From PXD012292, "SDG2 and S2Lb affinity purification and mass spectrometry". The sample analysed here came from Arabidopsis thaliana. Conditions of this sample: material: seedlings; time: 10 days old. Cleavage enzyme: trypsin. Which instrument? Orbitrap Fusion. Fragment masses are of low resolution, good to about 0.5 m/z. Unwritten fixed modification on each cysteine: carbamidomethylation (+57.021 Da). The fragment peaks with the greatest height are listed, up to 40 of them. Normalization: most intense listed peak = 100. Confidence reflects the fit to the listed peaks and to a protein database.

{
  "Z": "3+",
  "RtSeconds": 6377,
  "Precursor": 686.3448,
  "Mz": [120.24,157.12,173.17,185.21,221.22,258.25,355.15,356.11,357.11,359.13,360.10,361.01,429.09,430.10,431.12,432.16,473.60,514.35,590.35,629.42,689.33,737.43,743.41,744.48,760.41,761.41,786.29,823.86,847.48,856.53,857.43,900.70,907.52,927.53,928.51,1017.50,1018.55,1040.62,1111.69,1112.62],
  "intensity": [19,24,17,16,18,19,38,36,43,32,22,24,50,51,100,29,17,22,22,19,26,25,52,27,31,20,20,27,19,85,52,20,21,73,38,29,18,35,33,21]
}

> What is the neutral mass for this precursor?
2056.013 Da, from (m/z − 1.00728) × 3.

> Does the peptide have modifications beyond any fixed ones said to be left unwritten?
Negative.

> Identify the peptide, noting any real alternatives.
SGIPNFCAVALALNDFGYK
Posterior probability: 0.99

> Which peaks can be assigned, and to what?
120.24: immonium F | 258.25: b(3) | 355.15: b(4) | 473.60: b(9) 2+ | 514.35: y(4) | 629.42: y(5) | 743.41: y(6) | 744.48: y(6) 13C | 847.48: b(8) | 856.53: y(7) | 857.43: y(7) 13C | 900.70: y(16) 2+ | 927.53: y(8) | 928.51: y(8) 13C | 1017.50: b(10) | 1018.55: b(10) 13C | 1040.62: y(9) | 1111.69: y(10) | 1112.62: y(10) 13C

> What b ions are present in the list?
b3, b4, b8, b9 and b10.

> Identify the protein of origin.
Nicotinate phosphoribosyltransferase 2 (NAPRT2, Q84WV8), residues 306 to 324; the same sequence is also encoded elsewhere (other genes: 1).

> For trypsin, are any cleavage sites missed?
There are none.

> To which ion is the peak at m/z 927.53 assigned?
m/z: 927.53 | Ion: y(8) | Description: the last 8 residues (ALNDFGYK), charge 1+